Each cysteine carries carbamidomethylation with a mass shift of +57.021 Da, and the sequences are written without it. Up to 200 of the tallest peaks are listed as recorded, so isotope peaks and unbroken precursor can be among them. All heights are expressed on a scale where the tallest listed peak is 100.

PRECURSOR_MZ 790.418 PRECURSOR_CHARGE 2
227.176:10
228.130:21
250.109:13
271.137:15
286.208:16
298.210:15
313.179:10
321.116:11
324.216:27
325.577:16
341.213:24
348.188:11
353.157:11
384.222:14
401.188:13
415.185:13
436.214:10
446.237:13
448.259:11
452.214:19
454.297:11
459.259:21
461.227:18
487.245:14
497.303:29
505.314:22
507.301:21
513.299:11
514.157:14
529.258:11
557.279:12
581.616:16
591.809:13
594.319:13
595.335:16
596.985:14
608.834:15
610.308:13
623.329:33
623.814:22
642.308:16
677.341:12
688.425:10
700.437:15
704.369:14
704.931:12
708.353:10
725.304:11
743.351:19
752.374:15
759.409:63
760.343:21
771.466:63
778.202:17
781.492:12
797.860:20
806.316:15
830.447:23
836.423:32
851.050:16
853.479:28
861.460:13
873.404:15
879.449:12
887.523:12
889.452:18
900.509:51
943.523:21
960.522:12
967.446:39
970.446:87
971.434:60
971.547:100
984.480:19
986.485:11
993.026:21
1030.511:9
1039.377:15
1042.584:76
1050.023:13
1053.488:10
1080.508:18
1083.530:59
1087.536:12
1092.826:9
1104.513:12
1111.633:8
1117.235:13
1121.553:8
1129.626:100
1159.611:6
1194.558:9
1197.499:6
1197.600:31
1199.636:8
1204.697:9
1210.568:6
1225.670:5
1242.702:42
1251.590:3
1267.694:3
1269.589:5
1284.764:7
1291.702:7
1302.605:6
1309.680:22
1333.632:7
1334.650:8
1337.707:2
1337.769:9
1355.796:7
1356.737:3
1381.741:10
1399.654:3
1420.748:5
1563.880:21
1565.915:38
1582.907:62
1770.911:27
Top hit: AQALLLSMEGPFFR
Assignment confidence: probable, 90%
Runners-up: none in contention
Molecular formula: C73H114N18O19S | Theoretical neutral mass: 1578.8228 Da | Bond coverage: 6 of 13 | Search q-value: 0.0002 | Protein match: Izumo sperm-egg fusion protein 2 (Izumo2, Q9DA16) | Location: 53-66 | Species: Mus musculus | Measured neutral mass: 1578.821 Da
Interpreted peaks: 271.137: b3, 384.222: b4, 497.303: b5, 623.329: y5, 752.374: y6, 970.446: y8, 1083.530: y9, 1291.702: y11-H2O, 1309.680: y11

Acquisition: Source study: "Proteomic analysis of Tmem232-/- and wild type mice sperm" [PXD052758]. Material from Mus musculus was analysed. Digestion enzyme: trypsin. The mass spectrometer used for acquisition was timsTOF Pro. The software merged each recognised isotope cluster into one peak at charge 1.